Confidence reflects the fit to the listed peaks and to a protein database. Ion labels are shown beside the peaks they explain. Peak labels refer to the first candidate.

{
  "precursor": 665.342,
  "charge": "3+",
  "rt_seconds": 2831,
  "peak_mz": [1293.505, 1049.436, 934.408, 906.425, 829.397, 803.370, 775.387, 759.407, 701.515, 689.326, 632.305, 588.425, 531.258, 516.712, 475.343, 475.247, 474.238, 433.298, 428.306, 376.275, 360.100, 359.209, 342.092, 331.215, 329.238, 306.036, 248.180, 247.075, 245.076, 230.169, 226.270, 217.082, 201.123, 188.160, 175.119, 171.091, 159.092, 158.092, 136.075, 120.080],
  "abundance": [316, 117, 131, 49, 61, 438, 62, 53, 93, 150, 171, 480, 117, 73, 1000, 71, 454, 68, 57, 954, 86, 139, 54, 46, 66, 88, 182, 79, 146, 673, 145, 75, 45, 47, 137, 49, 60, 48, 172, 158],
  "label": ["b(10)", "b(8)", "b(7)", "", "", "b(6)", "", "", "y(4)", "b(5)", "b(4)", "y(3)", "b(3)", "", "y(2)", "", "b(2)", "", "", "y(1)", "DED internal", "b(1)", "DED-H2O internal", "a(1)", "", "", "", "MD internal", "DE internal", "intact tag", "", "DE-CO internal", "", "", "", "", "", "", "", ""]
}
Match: (+229.16)-EN(+0.98)GTGNMDEDLLVK(+229.16)
Chance of being right: 0.99
Modified residues: a TMT 6/10/11-plex tag on the N-terminus, deamidation on N2 and a TMT 6/10/11-plex tag on K14 | Monoisotopic mass: 1993.0080 Da | Cleavages seen: 12 of 13 | Source protein: Condensin-2 complex subunit D3 (NCAPD3, P42695) | Protein positions: 842-855 | Taxon: Homo sapiens

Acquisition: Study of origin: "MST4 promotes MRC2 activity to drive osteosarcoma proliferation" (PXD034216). The specimen is from Homo sapiens. Recorded for this sample: strain: SaOS-2; material: osteosarcoma cells; tmt mix: MST4 overexpression and empty vector control, three replicates each. Protein cleavage by trypsin. Data were collected with HCD fragmentation on Orbitrap Fusion.